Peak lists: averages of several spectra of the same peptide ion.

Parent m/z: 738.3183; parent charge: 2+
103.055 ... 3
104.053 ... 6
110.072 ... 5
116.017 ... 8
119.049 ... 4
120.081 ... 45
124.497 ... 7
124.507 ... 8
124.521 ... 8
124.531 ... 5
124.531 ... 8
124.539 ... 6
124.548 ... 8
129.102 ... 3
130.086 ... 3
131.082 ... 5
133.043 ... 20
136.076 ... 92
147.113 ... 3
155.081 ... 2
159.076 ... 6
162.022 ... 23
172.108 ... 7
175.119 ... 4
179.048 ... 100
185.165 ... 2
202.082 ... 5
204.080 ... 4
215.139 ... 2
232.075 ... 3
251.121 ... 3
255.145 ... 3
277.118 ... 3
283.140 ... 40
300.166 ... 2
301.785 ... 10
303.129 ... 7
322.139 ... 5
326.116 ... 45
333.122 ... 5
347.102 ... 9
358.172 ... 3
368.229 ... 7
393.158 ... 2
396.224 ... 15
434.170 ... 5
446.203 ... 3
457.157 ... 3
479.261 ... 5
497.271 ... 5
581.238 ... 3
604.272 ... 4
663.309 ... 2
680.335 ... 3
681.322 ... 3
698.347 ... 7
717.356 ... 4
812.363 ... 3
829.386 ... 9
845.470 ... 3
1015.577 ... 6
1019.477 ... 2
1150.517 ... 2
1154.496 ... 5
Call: SAYPGQITSNMFC[+57.0215]
Assignment confidence: 99%
Chemical formula: C63H94N16O21S2
Matched intensity: 68%
Assigned peaks:
  179.048 y_1
  326.116 y_2
  457.157 y_3
  1154.496 y_10
  159.076 b_2
  322.139 b_3
  604.272 b_6
  717.356 b_7
  1019.477 b_10
  1150.517 b_11
  131.082 a_2
  155.081 int PG
  202.082 int SN
  215.139 int IT
  283.140 int PGQ
  303.129 int TSN
  333.122 int SNM
  393.158 int NMF
  396.224 int PGQI
  434.170 int TSNM
  446.203 int YPGQ
  497.271 int PGQIT
  104.053 imm M
  120.081 imm F
  133.043 imm C(cam)
  136.076 imm Y

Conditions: Derived from Escherichia coli. MS2 fragmentation method: HCD.